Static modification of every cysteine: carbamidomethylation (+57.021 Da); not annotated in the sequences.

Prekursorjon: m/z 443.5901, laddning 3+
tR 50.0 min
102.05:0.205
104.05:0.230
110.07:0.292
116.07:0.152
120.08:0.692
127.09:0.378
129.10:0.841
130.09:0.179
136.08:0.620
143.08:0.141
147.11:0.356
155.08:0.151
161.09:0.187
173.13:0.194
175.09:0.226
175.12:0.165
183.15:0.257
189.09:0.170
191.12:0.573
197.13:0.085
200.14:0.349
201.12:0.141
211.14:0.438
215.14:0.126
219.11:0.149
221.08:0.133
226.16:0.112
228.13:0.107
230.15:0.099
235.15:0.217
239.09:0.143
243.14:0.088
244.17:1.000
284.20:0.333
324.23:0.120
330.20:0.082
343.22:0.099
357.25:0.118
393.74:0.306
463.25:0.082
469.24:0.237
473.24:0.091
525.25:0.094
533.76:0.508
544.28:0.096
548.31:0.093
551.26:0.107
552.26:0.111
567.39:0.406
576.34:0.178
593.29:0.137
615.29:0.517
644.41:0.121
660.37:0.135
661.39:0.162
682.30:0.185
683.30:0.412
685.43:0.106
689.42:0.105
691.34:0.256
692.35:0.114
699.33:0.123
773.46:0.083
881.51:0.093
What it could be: {"AFTKNEAPLIPK": "confident"}
Error: -1.1 ppm
Matched intensity: 37%
Backbone bonds with an ion: 7 of 11
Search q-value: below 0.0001
Measured neutral mass: 1327.748 Da
Order not fixed by the main ion series: A1-F2, T3-K4, N5-E6, P8-L9
Peak assignments:
* 147.11 = y1+
* 244.17 = y2+
* 357.25 = y3+
* 567.39 = y5+
* 284.20 = y5++
* 881.51 = y8+
* 219.11 = b2+
* 691.34 = b6+
* 129.10 = y1-H2O+
* 130.09 = y1-NH3+
* 226.16 = y2-H2O+
* 191.12 = a2+
* 324.23 = int PLI
* 102.05 = immonium E
* 120.08 = immonium F

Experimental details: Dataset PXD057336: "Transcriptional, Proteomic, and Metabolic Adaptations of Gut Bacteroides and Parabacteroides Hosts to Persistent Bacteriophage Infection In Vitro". The sample was digested using trypsin. The peptide ions were fragmented by HCD; the mass spectrometer was Orbitrap Exploris 480.